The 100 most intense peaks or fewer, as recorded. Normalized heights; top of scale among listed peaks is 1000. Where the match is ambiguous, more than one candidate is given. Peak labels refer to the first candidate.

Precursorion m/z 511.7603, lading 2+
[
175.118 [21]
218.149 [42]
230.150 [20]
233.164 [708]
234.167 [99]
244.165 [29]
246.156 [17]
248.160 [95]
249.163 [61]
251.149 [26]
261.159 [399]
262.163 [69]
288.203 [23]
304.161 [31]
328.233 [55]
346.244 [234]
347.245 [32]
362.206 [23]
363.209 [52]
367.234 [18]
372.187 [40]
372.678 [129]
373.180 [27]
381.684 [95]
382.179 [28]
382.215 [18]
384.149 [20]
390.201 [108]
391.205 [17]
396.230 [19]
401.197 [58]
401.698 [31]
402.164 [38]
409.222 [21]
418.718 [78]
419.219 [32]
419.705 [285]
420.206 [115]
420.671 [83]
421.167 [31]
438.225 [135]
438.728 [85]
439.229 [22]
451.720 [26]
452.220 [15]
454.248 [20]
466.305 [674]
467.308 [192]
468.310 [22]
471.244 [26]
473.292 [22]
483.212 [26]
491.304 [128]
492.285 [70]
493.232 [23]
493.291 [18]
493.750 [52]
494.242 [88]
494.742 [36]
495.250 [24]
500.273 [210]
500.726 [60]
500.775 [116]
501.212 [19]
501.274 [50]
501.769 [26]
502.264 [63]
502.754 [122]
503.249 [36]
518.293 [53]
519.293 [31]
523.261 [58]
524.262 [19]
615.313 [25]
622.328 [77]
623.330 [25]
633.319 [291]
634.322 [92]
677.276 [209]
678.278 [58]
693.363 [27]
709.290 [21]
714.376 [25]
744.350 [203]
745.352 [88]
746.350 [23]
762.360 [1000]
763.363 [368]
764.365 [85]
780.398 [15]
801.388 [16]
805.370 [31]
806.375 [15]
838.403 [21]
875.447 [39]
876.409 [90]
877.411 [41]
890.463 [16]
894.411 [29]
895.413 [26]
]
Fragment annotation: 218.149 y2 | 346.244 y3 | 518.293 y5 | 633.319 y6 | 762.360 y7 | 381.684 y7++ | 875.447 y8 | 438.225 y8++ | 261.159 b2 | 390.201 b3 | 677.276 b6 | 805.370 b7 | 876.409 b8 | 328.233 y3-H2O | 615.313 y6-H2O | 744.350 y7-H2O | 372.678 y7-H2O++ | 372.187 b3-H2O | 233.164 a2 | 362.206 a3 | 502.754 prec-H2O++ | 234.167 a2 M+1 | 262.163 b2 M+1 | 347.245 y3 M+1 | 373.180 y7-H2O++ M+1 | 391.205 b3 M+1 | 438.728 y8++ M+1 | 439.229 y8++ M+2 | 519.293 y5 M+1 | 634.322 y6 M+1 | 678.278 b6 M+1 | 745.352 y7-H2O M+1 | 746.350 y7-H2O M+2 | 763.363 y7 M+1 | 764.365 y7 M+2 | 806.375 b7 M+1 | 877.411 b8 M+1
Peptide candidates:
* FLEDGN(deam)KAK - firm
Mods: deamidation on N6
Calculated mass: 1021.5080 Da
Matched intensity: 59%
Cleavages seen: 7 of 8
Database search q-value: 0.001

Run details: Digestion protease: trypsin. Setup: LTQ Orbitrap Velos, CID.